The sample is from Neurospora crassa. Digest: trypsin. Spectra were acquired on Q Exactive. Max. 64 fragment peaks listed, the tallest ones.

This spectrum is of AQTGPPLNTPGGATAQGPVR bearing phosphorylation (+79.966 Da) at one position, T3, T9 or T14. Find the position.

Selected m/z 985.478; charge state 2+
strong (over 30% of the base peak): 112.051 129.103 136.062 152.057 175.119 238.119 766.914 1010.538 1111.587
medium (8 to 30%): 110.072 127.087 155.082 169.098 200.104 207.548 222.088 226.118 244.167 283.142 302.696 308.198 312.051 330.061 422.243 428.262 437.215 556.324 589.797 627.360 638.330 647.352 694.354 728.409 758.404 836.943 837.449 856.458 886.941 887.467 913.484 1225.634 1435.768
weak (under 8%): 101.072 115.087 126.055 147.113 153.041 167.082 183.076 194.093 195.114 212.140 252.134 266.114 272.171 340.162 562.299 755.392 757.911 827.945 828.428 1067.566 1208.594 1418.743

Modification at T3 explains y16(2+) at 766.914, y12 at 1111.587 and y15 at 1435.768; modification at T9 does not. Supporting ion data: y16(2+) at 766.914, y11 at 1010.538 and y12 at 1111.587. Fit: T3, not T14. The modification is assigned to T3: AQT[+79.9663]GPPLNTPGGATAQGPVR.

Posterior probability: 99%
Peak assignments: 101.07 -> immonium Q; 127.09 -> int GP-CO; 155.08 -> int GP; 175.12 -> y1; 183.08 -> b2-NH3; 195.11 -> int PP; 200.10 -> b2; 252.13 -> int GPP; 283.14 -> b3-H3PO4; 308.20 -> int PPL; 340.16 -> b4-H3PO4; 422.24 -> int PPLN; 428.26 -> y4; 437.22 -> b5-H3PO4; 556.32 -> y5; 627.36 -> y6; 647.35 -> b7-H3PO4; 728.41 -> y7; 757.91 -> y16-H2O(2+); 758.40 -> y16-NH3(2+); 766.91 -> y16(2+); 836.94 -> y18-H3PO4(2+); 837.45 -> y18-H3PO4(2+)+i; 856.46 -> y9; 913.48 -> y10; 1010.54 -> y11; 1111.59 -> y12; 1208.59 -> y13-NH3; 1225.63 -> y13; 1418.74 -> y15-NH3; 1435.77 -> y15